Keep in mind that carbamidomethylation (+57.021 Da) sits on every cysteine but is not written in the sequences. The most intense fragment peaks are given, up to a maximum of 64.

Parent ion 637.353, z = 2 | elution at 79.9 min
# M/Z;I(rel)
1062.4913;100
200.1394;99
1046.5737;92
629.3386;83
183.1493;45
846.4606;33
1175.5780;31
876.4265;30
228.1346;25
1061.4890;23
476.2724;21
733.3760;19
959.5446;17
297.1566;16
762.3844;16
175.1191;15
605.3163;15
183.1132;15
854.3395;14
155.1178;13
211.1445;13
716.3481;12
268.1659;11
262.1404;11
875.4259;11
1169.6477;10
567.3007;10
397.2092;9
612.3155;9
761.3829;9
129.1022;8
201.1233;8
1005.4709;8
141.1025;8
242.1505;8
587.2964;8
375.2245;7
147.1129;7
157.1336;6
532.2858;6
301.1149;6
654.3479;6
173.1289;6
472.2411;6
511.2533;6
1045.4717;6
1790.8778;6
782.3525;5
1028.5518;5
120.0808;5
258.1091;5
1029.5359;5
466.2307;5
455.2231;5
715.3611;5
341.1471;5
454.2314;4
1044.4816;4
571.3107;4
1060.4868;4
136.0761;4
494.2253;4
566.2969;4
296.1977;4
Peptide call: NISLLQETLDK, probability 0.99
PTMs: none
Formula: C55H96N14O20
Monoisotopic mass: 1272.6925 Da
Share of listed intensity explained: 39%
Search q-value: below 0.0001
Stretches of unproven order: N1-I2
Annotation: y1 147.1129 | y2 262.1404 | y3 375.2245 | y4 476.2724 | y5 605.3163 | y6 733.3760 | y7 846.4606 | y8 959.5446 | y9 1046.5737 | b2 228.1346 | y1-H2O 129.1022 | y6-H2O 715.3611 | y6-NH3 716.3481 | b3-H2O 297.1566 | a2 200.1394 | internal LQET 472.2411

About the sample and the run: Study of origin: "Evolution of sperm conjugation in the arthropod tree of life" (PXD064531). Recorded for this sample: organism: Cuerna striata; material: spermatostyles (pooled from several males); extract: SDS-PAGE gel slice, in-gel tryptic digest; fraction: gel slice 2. Peptides were generated by digestion with trypsin. Spectra from Orbitrap Fusion Lumos.